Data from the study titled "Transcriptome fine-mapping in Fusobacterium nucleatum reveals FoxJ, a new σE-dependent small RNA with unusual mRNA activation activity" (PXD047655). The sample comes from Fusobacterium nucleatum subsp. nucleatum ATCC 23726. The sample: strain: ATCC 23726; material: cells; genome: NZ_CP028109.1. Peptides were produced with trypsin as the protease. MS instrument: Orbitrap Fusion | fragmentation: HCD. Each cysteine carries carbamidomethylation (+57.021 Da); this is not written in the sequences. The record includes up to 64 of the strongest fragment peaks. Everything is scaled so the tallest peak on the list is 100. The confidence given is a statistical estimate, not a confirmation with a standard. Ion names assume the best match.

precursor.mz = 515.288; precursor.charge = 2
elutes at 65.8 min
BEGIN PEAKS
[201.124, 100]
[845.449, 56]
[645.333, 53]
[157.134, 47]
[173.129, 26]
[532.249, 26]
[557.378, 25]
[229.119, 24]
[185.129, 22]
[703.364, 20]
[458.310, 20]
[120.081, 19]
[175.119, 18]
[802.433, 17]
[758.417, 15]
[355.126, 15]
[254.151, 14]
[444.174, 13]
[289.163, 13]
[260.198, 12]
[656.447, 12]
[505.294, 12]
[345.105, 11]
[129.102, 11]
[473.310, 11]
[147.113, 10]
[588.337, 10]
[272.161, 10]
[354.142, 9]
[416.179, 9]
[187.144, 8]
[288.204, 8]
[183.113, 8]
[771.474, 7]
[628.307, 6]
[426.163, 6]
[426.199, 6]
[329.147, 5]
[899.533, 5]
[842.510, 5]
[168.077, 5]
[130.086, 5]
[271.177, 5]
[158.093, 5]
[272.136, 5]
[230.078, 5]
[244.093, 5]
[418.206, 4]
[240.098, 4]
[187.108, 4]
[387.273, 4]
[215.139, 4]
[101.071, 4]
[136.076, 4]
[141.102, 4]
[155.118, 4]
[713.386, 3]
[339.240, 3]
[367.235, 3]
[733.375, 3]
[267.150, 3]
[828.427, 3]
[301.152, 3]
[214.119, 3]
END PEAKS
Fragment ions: 175.119 -> y1 +R, 289.163 -> y2 +N, 418.206 -> y3 +E, 532.249 -> y4 +N, 645.333 -> y5 +L, 758.417 -> y6 +I, 845.449 -> y7 +S, 185.129 -> b2 +AL, 272.161 -> b3 +S, 158.093 -> y1-NH3, 272.136 -> y2-NH3, 628.307 -> y5-NH3, 828.427 -> y7-NH3, 254.151 -> b3-H2O, 367.235 -> b4-H2O, 157.134 -> a2
Putative peptide: ALSILNENR - very strong
Intensity explained: 37%
Bonds covered: 7 of 8
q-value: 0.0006
Protein match: ATP-dependent zinc metalloprotease FtsH (hflB, D5RDE4)
Position in protein: 675-683
Organism: Fusobacterium nucleatum
Stretches of unproven order: A1-L2